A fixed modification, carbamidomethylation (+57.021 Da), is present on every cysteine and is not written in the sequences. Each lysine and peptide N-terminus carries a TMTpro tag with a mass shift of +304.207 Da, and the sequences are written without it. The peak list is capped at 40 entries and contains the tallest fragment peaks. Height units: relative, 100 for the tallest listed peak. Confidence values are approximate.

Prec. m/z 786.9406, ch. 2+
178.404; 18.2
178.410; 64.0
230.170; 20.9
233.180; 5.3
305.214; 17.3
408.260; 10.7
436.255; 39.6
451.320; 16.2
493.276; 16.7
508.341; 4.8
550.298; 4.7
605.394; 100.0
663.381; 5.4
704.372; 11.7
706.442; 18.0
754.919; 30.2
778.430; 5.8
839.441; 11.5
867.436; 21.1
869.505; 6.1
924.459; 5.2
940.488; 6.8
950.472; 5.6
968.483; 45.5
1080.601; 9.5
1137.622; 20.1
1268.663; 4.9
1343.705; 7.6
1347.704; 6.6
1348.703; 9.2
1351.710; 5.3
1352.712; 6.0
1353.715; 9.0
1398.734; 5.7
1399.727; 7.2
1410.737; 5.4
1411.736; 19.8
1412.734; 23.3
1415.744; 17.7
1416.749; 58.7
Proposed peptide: MGPNYTPGK, probability 0.99
Theoretical neutral mass: 1571.8627 Da | Share of listed intensity explained: 52% | From protein: Elongation factor 2 (EEF2, P13639) | Protein positions: 430-438 | Organism: Homo sapiens | Measured neutral mass: 1571.867 Da | Specificity: one end was not made by the enzyme
Interpreted peaks: 451.320 = y1; 508.341 = y2; 605.394 = y3; 706.442 = y4; 869.505 = y5; 1080.601 = y7; 1137.622 = y8; 436.255 = b1; 493.276 = b2; 704.372 = b4; 867.436 = b5; 968.483 = b6; 950.472 = b6-H2O; 408.260 = a1; 839.441 = a5; 940.488 = a6; 778.430 = precursor-NH3(2+); 305.214 = tag ion

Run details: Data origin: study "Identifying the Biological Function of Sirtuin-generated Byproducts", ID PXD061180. The sample derives from Homo sapiens. Experimental condition: strain: HCT116; material: cell lysate; extract: soluble fraction after 48-58 °C heat gradient; multiplexed treatments: water control, O-acetyl-ADP-ribose, ADP-ribose, nicotinamide, NAD, AMP (1 mM each). Digestion protease: trypsin. Which instrument and fragmentation? Orbitrap Fusion Lumos and HCD.